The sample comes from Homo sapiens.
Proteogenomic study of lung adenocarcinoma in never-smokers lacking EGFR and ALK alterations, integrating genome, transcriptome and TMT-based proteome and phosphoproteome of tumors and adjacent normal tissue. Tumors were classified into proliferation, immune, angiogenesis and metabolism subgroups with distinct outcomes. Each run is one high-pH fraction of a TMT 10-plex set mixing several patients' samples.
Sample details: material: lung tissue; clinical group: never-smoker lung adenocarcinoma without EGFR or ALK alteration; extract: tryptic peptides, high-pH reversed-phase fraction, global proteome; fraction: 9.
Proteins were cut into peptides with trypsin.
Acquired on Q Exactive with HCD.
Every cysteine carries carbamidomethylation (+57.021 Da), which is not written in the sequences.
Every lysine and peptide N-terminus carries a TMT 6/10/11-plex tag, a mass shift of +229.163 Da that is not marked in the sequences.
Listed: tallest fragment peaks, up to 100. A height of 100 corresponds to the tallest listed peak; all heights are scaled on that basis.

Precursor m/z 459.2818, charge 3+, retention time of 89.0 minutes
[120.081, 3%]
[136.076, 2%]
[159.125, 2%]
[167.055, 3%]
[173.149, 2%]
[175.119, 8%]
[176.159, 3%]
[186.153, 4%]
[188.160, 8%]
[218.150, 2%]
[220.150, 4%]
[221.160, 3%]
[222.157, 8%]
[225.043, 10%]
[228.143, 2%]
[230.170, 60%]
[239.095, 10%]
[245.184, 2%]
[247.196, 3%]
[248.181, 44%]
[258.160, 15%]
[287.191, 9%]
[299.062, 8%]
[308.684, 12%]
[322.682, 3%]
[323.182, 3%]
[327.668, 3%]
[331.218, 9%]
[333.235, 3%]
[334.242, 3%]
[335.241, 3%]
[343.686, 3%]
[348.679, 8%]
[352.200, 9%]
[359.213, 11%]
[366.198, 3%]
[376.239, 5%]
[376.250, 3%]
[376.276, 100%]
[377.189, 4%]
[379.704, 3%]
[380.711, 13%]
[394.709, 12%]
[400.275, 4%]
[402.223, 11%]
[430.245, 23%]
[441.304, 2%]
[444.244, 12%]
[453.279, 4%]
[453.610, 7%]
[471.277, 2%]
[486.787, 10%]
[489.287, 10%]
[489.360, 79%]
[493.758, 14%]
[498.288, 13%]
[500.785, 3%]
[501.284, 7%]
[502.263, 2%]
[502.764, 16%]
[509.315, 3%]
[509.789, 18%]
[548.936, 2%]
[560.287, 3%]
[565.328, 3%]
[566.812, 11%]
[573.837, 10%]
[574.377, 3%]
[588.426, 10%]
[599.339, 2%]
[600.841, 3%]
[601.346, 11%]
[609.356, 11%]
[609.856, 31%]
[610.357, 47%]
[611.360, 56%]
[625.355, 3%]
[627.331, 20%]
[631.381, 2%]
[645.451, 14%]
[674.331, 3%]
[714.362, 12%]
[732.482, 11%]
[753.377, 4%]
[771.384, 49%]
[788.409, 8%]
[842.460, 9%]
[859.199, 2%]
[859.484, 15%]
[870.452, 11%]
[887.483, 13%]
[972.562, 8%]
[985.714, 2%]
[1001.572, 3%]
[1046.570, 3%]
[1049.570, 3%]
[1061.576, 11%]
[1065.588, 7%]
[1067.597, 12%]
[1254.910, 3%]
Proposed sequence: ERESGVLK, 0.99
Molecular formula: C54[13C]8H108N14[15N]2O18
Precursor mass error: -0.1 ppm
Explained intensity: 45%
Backbone bonds with an ion: 7 of 7
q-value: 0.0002
Taxon: Homo sapiens
Observed mass: 1374.824 Da
Fragment assignments: 230.17 [tag ion], 245.18 [y2²⁺], 258.16 [b2²⁺], 322.68 [b3²⁺], 331.22 [a1], 359.21 [b1], 366.20 [b4²⁺], 376.28 [y1], 394.71 [b5²⁺], 444.24 [b6²⁺], 453.28 [precursor-H2O³⁺], 453.61 [precursor-NH3³⁺], 489.36 [y2], 498.29 [b2-NH3], 500.79 [b7²⁺], 509.32 [y7²⁺], 588.43 [y3], 627.33 [b3-NH3], 645.45 [y4], 714.36 [b4-NH3], 732.48 [y5], 771.38 [b5-NH3], 788.41 [b5], 859.48 [a6], 870.45 [b6-NH3], 887.48 [b6]